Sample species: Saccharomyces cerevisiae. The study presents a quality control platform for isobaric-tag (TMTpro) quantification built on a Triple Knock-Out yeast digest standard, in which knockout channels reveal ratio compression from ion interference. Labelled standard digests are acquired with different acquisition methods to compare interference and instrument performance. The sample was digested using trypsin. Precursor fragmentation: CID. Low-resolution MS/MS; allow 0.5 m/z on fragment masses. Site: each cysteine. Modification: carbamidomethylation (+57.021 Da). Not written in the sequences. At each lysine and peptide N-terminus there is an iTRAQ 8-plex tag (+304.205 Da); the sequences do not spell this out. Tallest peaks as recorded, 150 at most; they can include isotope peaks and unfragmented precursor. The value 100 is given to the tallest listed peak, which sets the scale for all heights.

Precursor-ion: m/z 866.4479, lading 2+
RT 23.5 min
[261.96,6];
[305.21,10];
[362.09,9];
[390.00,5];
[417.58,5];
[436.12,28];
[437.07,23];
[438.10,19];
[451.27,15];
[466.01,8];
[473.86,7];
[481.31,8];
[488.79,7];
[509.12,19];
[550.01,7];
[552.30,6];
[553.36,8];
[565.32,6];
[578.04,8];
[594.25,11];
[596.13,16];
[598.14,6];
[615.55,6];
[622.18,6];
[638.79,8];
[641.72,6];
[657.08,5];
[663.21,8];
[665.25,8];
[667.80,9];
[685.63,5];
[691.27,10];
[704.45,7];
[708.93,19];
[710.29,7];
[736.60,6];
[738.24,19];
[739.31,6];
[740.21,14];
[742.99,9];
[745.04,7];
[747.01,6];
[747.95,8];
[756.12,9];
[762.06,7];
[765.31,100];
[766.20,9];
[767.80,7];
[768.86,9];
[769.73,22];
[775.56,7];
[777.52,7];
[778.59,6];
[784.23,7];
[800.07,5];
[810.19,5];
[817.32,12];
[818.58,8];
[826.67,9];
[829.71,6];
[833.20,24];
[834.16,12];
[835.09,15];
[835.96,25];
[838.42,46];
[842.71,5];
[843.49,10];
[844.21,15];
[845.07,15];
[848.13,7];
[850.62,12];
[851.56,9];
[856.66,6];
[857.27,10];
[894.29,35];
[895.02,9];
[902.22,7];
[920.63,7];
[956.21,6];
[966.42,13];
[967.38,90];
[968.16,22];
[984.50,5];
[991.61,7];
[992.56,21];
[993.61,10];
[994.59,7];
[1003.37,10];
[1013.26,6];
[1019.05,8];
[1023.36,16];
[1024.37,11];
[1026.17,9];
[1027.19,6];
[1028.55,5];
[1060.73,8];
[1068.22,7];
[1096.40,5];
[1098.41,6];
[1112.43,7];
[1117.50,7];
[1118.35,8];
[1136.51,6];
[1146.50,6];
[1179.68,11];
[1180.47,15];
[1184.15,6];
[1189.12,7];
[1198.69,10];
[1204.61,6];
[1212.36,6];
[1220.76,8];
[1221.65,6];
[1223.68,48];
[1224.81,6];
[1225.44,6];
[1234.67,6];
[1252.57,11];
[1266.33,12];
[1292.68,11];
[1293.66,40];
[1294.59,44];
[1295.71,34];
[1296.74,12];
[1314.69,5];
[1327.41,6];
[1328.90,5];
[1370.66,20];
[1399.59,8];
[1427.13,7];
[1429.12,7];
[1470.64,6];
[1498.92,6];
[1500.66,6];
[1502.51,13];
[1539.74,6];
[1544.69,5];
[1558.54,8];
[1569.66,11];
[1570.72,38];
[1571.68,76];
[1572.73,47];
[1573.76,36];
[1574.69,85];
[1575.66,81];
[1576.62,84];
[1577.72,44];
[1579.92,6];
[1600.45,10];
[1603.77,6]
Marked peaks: 765.31 (y7), 967.38 (b6), 1223.68 (y11), 838.42 (b5), 894.29 (y8), 1370.66 (y12), 509.12 (b2), 1023.36 (y9), 596.13 (b3), 1252.57 (b9), 1024.37 (y9 isotope), 691.27 (b4-H2O), 857.27 (precursor-H2O++), 362.09 (b1), 766.20 (y7 isotope), 481.31 (a2), 1399.59 (b10), 1136.51 (y10), 1234.67 (b9-H2O), 261.96 (y2), 1470.64 (b11), 1539.74 (b12-H2O), 1224.81 (y11 isotope)
Top hit: GFSLEEPTSFASR (prob. 0.99)
PTMs: only the fixed ones
Elemental formula: C70[13C]7H118N19[15N]O25
Monoisotopic mass: 1730.8782 Da
Bond coverage: 9 of 12
Organism: Saccharomyces cerevisiae
Measured neutral mass: 1730.881 Da
Stretches of unproven order: P7-S9, S12-R13